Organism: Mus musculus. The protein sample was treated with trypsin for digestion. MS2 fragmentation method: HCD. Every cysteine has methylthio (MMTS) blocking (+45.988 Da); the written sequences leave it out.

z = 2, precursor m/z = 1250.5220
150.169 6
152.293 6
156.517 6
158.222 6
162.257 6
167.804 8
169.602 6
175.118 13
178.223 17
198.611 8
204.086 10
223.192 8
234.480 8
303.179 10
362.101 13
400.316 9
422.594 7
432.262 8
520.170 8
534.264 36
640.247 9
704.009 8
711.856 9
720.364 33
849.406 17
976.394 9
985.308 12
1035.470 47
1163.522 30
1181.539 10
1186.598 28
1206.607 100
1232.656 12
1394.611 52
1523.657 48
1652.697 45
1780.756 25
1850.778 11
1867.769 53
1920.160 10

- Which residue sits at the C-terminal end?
  R = arginine.

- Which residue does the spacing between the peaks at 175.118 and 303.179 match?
  The two peaks differ by 128.061; this matches glutamine (Q), residue mass 128.059.

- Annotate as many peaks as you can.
  y14 = 1394.61, y15 = 1523.66, y10 = 1035.47, y16 = 1652.70, y5 = 534.26, y7 = 720.36, y11 = 1163.52, y17 = 1780.76, y8 = 849.41, y1 = 175.12, int. MDD = 362.10, y18-NH3 = 1850.78, y2 = 303.18, b5 = 520.17

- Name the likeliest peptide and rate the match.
  GTMDDISQEEGSSQGEESVSGSQR (confidence 99%)